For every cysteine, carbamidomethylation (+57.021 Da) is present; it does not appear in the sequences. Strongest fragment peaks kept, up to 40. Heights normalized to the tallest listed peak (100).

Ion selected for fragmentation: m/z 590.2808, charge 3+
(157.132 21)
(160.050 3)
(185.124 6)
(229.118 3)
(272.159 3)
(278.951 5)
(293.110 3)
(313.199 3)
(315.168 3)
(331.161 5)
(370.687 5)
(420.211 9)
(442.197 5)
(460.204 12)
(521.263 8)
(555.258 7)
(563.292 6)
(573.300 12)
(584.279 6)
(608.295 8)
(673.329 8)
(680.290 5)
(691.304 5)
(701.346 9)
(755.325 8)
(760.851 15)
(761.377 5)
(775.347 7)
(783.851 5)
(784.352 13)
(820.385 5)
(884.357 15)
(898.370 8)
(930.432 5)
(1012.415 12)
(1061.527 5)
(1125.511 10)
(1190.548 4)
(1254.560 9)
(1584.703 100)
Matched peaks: 420.211 y4, 521.263 y5 +T, 608.295 y6 +S, 755.325 y7 +M[Oxidation], 884.357 y8 +E, 1012.415 y9 +Q, 1125.511 y10 +L, 1254.560 y11 +E, 1584.703 y14 +SDK, 272.159 b3 +AIS, 1190.548 y11-CH4SO, 783.851 y14-H2O++, 784.352 y14-NH3++, 157.132 a2, 584.279 prec-H2O+++, 331.161 int SDK, 460.204 int SDKE
Ranking:
#1 AISDKELQEM[Oxidation]STEGSK: 99%
Modifications: oxidation on M10
Molecular formula: C71H121N19O31S
Calculated mass: 1767.8197 Da
Error: +0.5 ppm
Matched intensity: 64%
Bonds covered: 10 of 15
Neutral mass: 1767.821 Da
Order not fixed by the main ion series: A1-I2, D4-K5, E13-K16

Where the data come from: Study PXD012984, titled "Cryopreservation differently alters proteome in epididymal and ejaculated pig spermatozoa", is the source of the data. Sample: Sus scrofa domesticus. Sample conditions: material: spermatozoa. Cleaved with trypsin. The instrument was TripleTOF 5600.